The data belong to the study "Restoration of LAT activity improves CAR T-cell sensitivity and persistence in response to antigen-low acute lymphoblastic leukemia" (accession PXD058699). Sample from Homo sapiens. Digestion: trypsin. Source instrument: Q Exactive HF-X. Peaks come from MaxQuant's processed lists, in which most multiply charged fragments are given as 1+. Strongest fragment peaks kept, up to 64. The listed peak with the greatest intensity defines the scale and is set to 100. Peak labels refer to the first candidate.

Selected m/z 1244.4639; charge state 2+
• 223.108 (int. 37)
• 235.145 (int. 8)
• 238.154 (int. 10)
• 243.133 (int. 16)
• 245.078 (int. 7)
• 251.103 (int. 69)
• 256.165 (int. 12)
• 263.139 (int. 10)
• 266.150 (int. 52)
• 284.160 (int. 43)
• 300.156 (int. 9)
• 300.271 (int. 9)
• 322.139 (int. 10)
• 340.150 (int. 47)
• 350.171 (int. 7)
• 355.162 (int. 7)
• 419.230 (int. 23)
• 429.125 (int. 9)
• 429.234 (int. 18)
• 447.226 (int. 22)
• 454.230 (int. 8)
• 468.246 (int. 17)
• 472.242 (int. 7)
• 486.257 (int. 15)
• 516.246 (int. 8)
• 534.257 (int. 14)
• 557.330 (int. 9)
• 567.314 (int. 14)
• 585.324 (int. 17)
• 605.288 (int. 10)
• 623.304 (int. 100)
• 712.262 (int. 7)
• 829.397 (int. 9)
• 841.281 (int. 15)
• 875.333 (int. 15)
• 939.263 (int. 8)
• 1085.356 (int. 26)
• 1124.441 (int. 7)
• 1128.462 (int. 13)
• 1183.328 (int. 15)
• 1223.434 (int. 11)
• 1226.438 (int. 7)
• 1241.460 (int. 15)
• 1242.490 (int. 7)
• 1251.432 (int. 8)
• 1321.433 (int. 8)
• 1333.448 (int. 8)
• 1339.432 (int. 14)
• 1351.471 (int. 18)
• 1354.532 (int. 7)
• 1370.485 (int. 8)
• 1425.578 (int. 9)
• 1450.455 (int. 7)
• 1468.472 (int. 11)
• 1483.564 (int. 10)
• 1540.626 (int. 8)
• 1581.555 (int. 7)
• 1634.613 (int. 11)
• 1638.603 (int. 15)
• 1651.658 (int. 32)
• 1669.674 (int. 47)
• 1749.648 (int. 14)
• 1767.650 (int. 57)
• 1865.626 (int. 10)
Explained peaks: 340.150 = y3, 623.304 = y6, 429.234 = b4, 486.257 = b5, 585.324 = b6, 829.397 = b8, 1226.438 = b11, 1865.626 = b16, 322.139 = y3-H2O, 605.288 = y6-H2O, 468.246 = b5-H2O, 567.314 = b6-H2O, 1128.462 = b11-H3PO4, 1638.603 = b15-H3PO4, 1767.650 = b16-H3PO4, 557.330 = a6, 266.150 = internal PSV-H2O, 284.160 = internal PSV, 300.156 = internal IEG, 350.171 = internal SVY, 447.226 = internal PSVY, 534.257 = internal PSVYS
Candidate: SVIEGVDEDS(+79.97)DIS(+79.97)DDEPSVYSA (prob. 90%)
Chemical formula: C96H148N22O51P2; Error: -0.3 ppm; Bonds covered: 7 of 21; Species: Homo sapiens; Precursor neutral mass: 2486.913 Da; Order taken from the database: S1-E4, D7-E8, D9-D11, I12-E16, P17-V19, Y20-A22